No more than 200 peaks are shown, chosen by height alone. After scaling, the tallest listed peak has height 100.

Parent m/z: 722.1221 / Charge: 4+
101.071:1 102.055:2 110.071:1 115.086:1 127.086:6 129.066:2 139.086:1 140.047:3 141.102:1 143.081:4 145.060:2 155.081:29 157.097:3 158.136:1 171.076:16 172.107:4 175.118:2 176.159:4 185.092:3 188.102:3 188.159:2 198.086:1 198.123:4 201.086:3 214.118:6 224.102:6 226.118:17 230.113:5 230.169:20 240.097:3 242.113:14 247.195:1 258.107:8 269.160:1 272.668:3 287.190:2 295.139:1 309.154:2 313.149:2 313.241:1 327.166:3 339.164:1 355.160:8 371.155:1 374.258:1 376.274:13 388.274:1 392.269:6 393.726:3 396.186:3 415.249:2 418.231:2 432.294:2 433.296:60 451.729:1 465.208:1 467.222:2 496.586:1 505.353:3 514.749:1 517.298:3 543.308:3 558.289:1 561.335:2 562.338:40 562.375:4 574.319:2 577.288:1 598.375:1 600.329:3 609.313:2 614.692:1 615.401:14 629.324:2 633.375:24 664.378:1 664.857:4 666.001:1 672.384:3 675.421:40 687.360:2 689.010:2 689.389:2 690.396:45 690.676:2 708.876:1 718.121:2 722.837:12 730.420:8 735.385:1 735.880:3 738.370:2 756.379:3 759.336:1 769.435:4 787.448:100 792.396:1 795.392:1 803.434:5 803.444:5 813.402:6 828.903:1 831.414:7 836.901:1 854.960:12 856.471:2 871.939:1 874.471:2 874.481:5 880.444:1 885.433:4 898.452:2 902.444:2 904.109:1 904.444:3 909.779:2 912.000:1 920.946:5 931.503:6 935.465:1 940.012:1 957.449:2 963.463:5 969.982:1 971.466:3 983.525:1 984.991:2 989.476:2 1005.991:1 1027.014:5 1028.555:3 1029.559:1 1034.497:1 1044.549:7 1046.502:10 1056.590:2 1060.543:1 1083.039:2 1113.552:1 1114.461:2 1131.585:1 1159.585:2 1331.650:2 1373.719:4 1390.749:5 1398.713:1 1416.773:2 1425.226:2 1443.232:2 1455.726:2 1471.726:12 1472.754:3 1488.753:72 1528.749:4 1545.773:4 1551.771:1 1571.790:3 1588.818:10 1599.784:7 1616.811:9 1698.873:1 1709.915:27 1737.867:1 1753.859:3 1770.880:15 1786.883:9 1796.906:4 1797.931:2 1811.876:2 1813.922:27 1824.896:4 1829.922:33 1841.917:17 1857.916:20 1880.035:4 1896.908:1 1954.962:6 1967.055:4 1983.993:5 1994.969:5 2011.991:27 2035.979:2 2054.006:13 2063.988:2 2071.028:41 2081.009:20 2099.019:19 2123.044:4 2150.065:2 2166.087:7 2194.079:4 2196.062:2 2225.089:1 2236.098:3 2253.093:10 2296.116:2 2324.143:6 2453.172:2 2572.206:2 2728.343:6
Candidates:
1. [+229.1629]-GMVGRP[+15.9949]GRP[+15.9949]GFDGAPGAP[+15.9949]GSPGAEGK[+229.1629] (50%)
2. [+229.1629]-GMVGRP[+15.9949]GRP[+15.9949]GFDGAP[+15.9949]GAPGSPGAEGK[+229.1629] (25%)
Too few site-determining ions to place the modification firmly.
Ions assigned under the best match:
* 787.448 = y6
* 1488.753 = b12
* 433.296 = y2
* 690.396 = y5
* 2071.028 = a20
* 562.338 = y3
* 155.081 = internal PG
* 1813.922 = a17
* 2011.991 = b19
* 633.375 = y4
* 2081.009 = b20-H2O
* 230.169 = cleaved tag
* 2099.019 = b20
* 1841.917 = b17
* 226.118 = internal GAP
* 171.076 = internal P[+15.9949]G
* 1770.880 = b16
* 242.113 = internal GAP[+15.9949]
* 376.274 = y1
* 1471.726 = b12-NH3
* 1588.818 = a14
* 2253.093 = b22
* 1616.811 = b14
* 730.420 = b5
* 258.107 = internal P[+15.9949]GS
* 355.160 = internal P[+15.9949]GSP
* 1044.549 = y9
* 1599.784 = b14-NH3
* 1954.962 = b18
* 931.503 = y8
* 2324.143 = b23
* 127.086 = internal PG-CO
* 874.481 = y7
* 1983.993 = a19
* 1994.969 = b19-NH3
* 1373.719 = b11
* 1545.773 = b13
* 143.081 = internal P[+15.9949]G-CO
* 1824.896 = b17-NH3
* 1528.749 = b13-NH3
* 769.435 = y6-H2O
* 272.668 = y3-H2O++
* 735.880 = b12-H2O++
* 1753.859 = b16-NH3
* 201.086 = internal AE
* 157.097 = internal VG
* 185.092 = internal AP[+15.9949]
* 396.186 = internal PGAP[+15.9949]G
* 672.384 = y5-H2O
* 517.298 = b3
* 240.097 = internal P[+15.9949]GS-H2O
* 1056.590 = b8
* 1811.876 = y18-H2O
* 856.471 = y7-H2O
* 145.060 = internal GS
* 1443.232 = parent++
* 129.066 = internal GA
* 418.231 = b2
* 687.360 = b11++
* 2453.172 = b24
* 287.190 = b1
* 102.055 = imm E
* 2196.062 = b21
* 313.149 = internal SPGA
* 574.319 = b4
* 2225.089 = a22
* 339.164 = internal PGAP[+15.9949]
* 101.071 = internal GA-CO

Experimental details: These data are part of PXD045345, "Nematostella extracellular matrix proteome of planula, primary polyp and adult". The sample was obtained from Nematostella vectensis. The peptides result from digestion with trypsin. Acquisition was done on Q Exactive.